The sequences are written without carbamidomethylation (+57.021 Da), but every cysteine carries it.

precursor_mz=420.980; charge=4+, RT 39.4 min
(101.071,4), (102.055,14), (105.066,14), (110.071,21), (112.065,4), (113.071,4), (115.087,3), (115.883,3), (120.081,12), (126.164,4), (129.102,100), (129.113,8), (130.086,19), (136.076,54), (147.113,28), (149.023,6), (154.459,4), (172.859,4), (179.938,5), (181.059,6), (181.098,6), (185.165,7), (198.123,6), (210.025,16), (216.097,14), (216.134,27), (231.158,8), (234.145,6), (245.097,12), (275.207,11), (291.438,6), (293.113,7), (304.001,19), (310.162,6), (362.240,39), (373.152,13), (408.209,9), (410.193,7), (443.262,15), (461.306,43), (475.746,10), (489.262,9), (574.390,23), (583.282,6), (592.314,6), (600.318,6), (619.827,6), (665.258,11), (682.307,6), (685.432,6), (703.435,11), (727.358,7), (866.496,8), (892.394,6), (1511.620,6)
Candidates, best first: {"SQKVPM(+15.99)QYEIVSKK": "99%"}
Formula: C74H125N19O23S
Intensity explained: 69%
Cleavages seen: 9 of 13
From protein: YceI-like domain protein (HCBAA847_2166, A0AAI8MQV1)
Species: Helicobacter cinaedi
Measured neutral mass: 1679.891 Da
Order not fixed by the main ion series: S1-Q2, K3-V4, P5-Q7
Peak annotations: 101.071: immonium Q | 102.055: immonium E | 129.102: y1-H2O | 130.086: y1-NH3 | 136.076: immonium Y | 147.113: y1 | 198.123: internal SK-H2O | 216.097: b2 | 216.134: internal SK | 231.158: y4 2+ | 245.097: internal PM(+15.99) | 275.207: y2 | 293.113: internal YE | 362.240: y3 | 373.152: internal PM(+15.99)Q | 408.209: b7 2+ | 443.262: b4 | 461.306: y4 | 489.262: y8-NH3 2+ | 574.390: y5 | 619.827: y10 2+ | 665.258: internal PM(+15.99)QYE | 685.432: y6-H2O | 703.435: y6 | 866.496: y7

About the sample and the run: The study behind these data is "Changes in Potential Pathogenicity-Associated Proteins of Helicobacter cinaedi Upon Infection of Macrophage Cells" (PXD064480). The specimen is from Helicobacter cinaedi CCUG 18818 = ATCC BAA-847. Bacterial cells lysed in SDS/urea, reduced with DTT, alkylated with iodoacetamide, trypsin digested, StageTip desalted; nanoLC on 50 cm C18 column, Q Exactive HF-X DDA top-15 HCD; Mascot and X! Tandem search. Experimental condition: strain: ATCC BAA-847. The digestion used trypsin.